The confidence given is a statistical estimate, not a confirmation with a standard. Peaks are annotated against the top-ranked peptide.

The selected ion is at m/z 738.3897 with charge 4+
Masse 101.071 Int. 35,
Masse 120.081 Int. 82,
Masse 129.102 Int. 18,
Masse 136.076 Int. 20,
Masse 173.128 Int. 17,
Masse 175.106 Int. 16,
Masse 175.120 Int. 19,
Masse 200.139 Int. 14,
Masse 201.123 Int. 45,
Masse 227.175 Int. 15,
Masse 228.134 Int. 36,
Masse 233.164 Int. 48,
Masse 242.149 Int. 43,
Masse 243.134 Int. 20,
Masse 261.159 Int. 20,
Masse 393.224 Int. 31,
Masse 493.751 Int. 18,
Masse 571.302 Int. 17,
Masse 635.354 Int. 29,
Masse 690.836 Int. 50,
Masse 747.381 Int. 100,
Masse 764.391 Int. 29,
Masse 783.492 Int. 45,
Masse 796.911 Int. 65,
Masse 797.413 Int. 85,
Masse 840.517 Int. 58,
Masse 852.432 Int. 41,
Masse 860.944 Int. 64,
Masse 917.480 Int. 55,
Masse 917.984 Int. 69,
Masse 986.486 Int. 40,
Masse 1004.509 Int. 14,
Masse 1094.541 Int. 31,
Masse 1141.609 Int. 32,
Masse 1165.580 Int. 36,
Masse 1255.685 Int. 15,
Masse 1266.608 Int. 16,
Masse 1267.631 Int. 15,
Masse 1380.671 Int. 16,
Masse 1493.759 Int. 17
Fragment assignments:
* 175.120 = y1+ +R
* 393.224 = y3+ +AF
* 635.354 = y5+ +LE
* 764.391 = y6+ +E
* 1094.541 = y9+ +SDK
* 1165.580 = y10+ +A
* 1266.608 = y11+ +T
* 1380.671 = y12+ +N
* 690.836 = y12++
* 1493.759 = y13+ +L
* 747.381 = y13++
* 796.911 = y14++ +V
* 860.944 = y15++ +Q
* 261.159 = b2+ +LF
* 917.480 = b8+
* 1004.509 = b9+ +S
* 852.432 = y15-NH3++
* 986.486 = b9-H2O+
* 233.164 = a2+
* 173.128 = internal SL-CO
* 200.139 = internal QV-CO
* 201.123 = internal SL
* 227.175 = internal IL
* 228.134 = internal QV
* 242.149 = internal LQ
* 243.134 = internal LE
* 101.071 = Q immonium
* 120.081 = F immonium
* 797.413 = y14++ iso1
Peptide call: LFSLEQQASILQVLNTASDKELEAFR
Reliability: 0.99
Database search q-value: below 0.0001 | Protein match: Transcription elongation factor, mitochondrial (Tefm, Q5SSK3) | Measured neutral mass: 2949.530 Da

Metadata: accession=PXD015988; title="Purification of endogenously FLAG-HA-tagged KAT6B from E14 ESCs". Taxonomy: Mus musculus. Recorded for this sample: strain: E14 embryonic stem cells; material: nuclear extract; genotype: endogenous N-terminal FLAG-HA-tagged Kat6b; treatment: FLAG affinity purification, bait KAT6B; extract: anti-FLAG pull-down eluate, in-gel trypsin digest. The enzyme used for digestion was trypsin. Fragmentation by HCD; spectra measured on Orbitrap Fusion Lumos.